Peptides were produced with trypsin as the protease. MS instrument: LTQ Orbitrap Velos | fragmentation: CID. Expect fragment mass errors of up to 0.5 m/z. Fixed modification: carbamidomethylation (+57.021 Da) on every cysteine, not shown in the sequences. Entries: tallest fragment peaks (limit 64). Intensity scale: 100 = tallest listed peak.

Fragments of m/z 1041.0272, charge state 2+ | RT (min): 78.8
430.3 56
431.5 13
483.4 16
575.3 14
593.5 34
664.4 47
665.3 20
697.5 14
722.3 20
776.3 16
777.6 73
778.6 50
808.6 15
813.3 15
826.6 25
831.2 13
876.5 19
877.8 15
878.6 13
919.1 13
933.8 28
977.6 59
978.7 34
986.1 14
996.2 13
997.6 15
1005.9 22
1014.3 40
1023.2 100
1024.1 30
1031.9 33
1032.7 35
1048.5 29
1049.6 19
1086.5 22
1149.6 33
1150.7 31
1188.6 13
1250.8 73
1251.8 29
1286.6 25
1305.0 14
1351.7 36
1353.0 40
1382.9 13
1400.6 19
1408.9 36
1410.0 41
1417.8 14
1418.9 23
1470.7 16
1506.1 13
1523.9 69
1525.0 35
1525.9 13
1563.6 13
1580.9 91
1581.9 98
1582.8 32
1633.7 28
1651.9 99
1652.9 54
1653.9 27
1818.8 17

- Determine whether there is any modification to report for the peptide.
  None.

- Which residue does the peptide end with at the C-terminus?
  Arginine, R.

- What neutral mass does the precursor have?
  The calculation (m/z − 1.00728) × 2 returns 2080.040 Da.

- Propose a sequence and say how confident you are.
  - TNDVAGDGTTTATVLAYAIAR - 99%

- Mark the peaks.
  {"430.3": "y4", "431.5": "y4 M+1", "483.4": "b5-H2O", "593.5": "y5", "664.4": "y6", "665.3": "y6 M+1", "777.6": "y7", "813.3": "b9-H2O", "826.6": "y17++", "876.5": "y8", "933.8": "y19++", "977.6": "y9", "978.7": "y9 M+1", "1031.9": "precursor-H2O++", "1086.5": "b12-H2O", "1149.6": "y11", "1188.6": "b13-NH3", "1250.8": "y12", "1251.8": "y12 M+1", "1286.6": "b14-H2O", "1351.7": "y13", "1408.9": "y14", "1417.8": "b15", "1470.7": "b16-H2O", "1523.9": "y15", "1525.0": "y15 M+1", "1580.9": "y16", "1581.9": "y16 M+1", "1651.9": "y17", "1652.9": "y17 M+1", "1818.8": "b19-NH3"}

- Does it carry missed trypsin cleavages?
  Zero.